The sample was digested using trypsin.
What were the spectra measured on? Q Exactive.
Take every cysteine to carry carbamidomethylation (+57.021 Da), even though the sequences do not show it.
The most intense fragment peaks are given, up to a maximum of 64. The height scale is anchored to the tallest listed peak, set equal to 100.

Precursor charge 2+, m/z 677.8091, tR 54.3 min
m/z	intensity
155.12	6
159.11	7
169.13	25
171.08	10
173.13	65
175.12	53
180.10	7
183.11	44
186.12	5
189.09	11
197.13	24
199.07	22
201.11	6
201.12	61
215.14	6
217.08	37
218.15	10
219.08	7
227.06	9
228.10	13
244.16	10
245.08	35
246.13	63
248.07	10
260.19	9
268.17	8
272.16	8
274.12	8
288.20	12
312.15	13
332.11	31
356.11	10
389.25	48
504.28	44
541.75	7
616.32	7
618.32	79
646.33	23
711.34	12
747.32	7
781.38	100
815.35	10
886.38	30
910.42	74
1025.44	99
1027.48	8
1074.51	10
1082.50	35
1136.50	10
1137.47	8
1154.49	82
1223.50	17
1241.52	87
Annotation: a2 at 173.13; y1 at 175.12; b2-H2O at 183.11; int SE-CO at 189.09; int TI-H2O at 197.13; int SE-H2O at 199.07; b2 at 201.12; int TI at 215.14; int SE at 217.08; int ED-H2O at 227.06; int ED at 245.08; y2 at 288.20; b3-H2O at 312.15; int SED at 332.11; y3 at 389.25; y4 at 504.28; y5 at 618.32; y6 at 781.38; y7 at 910.42; y8 at 1025.44; y9-NH3 at 1137.47; y9 at 1154.49; y10-H2O at 1223.50; y10 at 1241.52
Candidate: LSEDEYNDTIR, 99%
Mods: none; Calculated mass: 1353.6048 Da; Observed mass: 1353.604 Da; Order not shown by the fragments: none